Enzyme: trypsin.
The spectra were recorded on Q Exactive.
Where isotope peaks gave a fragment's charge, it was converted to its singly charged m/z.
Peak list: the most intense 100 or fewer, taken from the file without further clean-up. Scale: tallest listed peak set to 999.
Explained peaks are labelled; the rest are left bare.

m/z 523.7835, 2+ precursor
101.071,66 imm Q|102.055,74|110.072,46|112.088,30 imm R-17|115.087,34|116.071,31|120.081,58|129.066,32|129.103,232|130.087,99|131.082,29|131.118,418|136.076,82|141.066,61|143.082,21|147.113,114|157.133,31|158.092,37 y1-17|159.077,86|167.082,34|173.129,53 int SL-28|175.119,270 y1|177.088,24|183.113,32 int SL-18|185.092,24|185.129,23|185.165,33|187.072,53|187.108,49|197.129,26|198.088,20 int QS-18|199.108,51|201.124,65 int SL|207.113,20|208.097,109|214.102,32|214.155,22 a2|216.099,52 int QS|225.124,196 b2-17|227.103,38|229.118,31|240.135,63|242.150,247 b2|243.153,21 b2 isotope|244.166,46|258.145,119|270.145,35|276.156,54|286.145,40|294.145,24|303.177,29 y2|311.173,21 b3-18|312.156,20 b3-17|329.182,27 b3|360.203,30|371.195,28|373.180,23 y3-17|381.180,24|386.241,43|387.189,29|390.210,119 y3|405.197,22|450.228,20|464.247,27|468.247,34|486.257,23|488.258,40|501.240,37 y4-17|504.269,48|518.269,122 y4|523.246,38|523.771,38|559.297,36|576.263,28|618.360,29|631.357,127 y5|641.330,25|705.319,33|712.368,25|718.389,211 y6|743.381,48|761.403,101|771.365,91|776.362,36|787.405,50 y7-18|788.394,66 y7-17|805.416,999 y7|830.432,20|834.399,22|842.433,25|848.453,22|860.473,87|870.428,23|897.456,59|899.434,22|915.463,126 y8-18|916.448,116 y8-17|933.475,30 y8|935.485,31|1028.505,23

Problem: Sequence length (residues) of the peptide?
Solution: 9 residues in total.

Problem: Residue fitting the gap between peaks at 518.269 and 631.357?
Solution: A difference of 113.088 is observed; it matches leucine or isoleucine (L/I), residue mass 113.084.

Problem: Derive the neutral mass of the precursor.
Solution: (m/z − 1.00728) × 2 = 1045.552 Da.

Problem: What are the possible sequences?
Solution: LQSSLQSQR
ID confidence: 99%

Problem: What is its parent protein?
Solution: Bromodomain-containing protein 1 (BRD1, O95696), residues 496 to 504.

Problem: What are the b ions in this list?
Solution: b2 and b3.

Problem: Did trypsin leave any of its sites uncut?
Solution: None were missed.

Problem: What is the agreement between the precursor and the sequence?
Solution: The theoretical m/z is 523.7831, which gives an error of +0.8 ppm.